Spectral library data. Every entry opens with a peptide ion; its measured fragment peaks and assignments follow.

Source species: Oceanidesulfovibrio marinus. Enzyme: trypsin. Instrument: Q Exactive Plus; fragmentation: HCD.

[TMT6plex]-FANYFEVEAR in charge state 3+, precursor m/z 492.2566
102.055 17 immonium E
103.055 2
110.072 16
114.055 2
120.081 100 immonium F
120.086 2
124.075 3
132.102 3
136.076 34 immonium Y
146.060 3
146.096 5
150.102 22
158.092 4 y1-17
159.092 7
166.086 9
167.081 3
169.097 3
169.133 2
171.113 4
175.119 16 y1
178.097 17
183.112 3
185.091 2
192.102 9
197.128 4
199.107 2
201.122 3
203.117 5
207.123 3
211.144 2
213.086 2
220.791 7
229.129 3 y2-17
230.170 15 tag ion
233.091 2
235.118 3
243.097 6
245.164 2
246.155 13 y2
248.180 23
249.123 12
264.133 2
271.092 11
277.118 7
284.176 5
296.195 2
314.150 7
331.217 2
332.160 7
340.716 2
342.166 3
343.253 3
345.222 2
360.155 15
362.206 3
370.158 2
370.719 2
375.198 5 y3
375.725 3
376.275 22
377.240 6 b1
379.704 6
389.723 10
401.286 2
403.981 3
417.720 3
421.992 10
425.260 9
439.258 25
448.275 7 b2
460.780 8
463.307 2
473.328 2
473.802 2
474.265 12 y4
474.296 3
474.776 43
475.341 3
489.361 5
502.334 8
506.316 2
534.313 16
543.324 3
548.311 17
550.766 2
556.822 3
562.318 24 b3
574.371 3
585.296 3 y5-18
588.338 14
603.308 15 y5
612.829 4
615.418 16
654.346 2
697.387 6 a4
700.407 2
714.494 5
725.381 13 b4
750.376 5 y6
771.452 3
Probability: 99%

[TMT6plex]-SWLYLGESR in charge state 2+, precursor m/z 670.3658
102.055 6 immonium E
110.071 6
112.087 5 immonium R-17
115.087 4
116.071 3
120.081 5
136.075 13 immonium Y
155.081 2
157.097 2
157.108 2 y1-18
157.133 2
158.092 10 y1-17
159.091 5 immonium W
167.586 3
167.712 3
171.112 2
173.150 2
175.119 34 y1
175.156 2
176.159 3
187.071 3
188.159 2
229.118 2
230.170 46 tag ion
245.124 12 y2-17
248.181 8
255.144 4
262.150 73 y2
272.172 3
288.203 10
301.242 3
301.670 4
317.202 19 b1
329.237 7
335.186 3
343.252 3
359.028 2
359.212 4
360.027 5
361.025 6
367.185 7
376.274 11
413.177 2
419.700 3
431.188 3 y4-17
433.296 5
447.312 2
448.214 5 y4
458.307 2
473.325 2
475.286 4 a2
503.280 13 b2
561.298 4 y5
562.339 2
569.351 3
573.305 3
584.396 2
588.369 3 a3
599.390 3
612.397 6
615.403 2
616.363 17 b3
620.401 4
620.903 5
621.405 100
630.411 10
638.370 3
639.299 3
639.378 4
649.388 2
651.377 4
655.358 3
661.358 15 prec-18^2
724.364 8 y6
733.368 8
740.404 7
757.428 3
767.358 7
769.490 4
779.429 21 b4
804.400 4
837.442 5 y7
838.388 15
853.486 5
892.512 7 b5
913.571 3
937.460 2
949.533 8 b6
994.483 11
1013.555 3
1023.523 8 y8
1050.578 4 a7
1052.512 3
1052.623 2
1078.575 13 b7
1093.552 3
1110.553 8
1181.591 15
1182.595 24
1185.604 11
Probability: 99%